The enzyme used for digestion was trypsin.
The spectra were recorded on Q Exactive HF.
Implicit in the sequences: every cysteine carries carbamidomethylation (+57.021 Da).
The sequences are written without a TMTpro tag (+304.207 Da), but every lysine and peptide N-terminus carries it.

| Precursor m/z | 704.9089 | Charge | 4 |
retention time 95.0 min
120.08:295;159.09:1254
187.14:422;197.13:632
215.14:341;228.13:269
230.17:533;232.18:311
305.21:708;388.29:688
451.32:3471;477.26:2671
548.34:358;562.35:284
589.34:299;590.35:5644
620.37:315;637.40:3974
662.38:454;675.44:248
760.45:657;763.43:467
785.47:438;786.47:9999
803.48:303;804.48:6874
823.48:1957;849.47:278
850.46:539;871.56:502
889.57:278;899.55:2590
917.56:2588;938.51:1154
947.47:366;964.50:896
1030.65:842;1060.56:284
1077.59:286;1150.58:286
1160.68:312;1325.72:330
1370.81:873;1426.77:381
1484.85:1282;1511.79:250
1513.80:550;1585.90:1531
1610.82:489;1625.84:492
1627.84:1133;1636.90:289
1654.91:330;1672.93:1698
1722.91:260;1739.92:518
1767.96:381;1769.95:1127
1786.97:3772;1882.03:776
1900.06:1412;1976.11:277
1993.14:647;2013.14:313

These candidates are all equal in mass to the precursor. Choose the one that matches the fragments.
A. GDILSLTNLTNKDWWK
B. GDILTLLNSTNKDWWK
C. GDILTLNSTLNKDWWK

B, GDILTLLNSTNKDWWK.

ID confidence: 99%
Marked peaks:
y1 451.32
y2 637.40
y3 823.48
y4 938.51
y5 1370.81
y6 1484.85
y7 1585.90
y8 1672.93
y9 1786.97
y10 1900.06
y11 2013.14
b2 477.26
b3 590.35
b5 804.48
b6 917.56
b7 1030.65
y2-NH3 620.37
y8-H2O 1654.91
y9-NH3 1769.95
y10-H2O 1882.03
b5-H2O 786.47
b6-H2O 899.55
a3 562.35
a6 889.57
internal-LT-CO 187.14
internal-LT-H2O 197.13
internal-LT 215.14
internal-LN 228.13
internal-KD 548.34
internal-NKD 662.38
internal-TNKD 763.43
immonium W 159.09
whole tag 305.21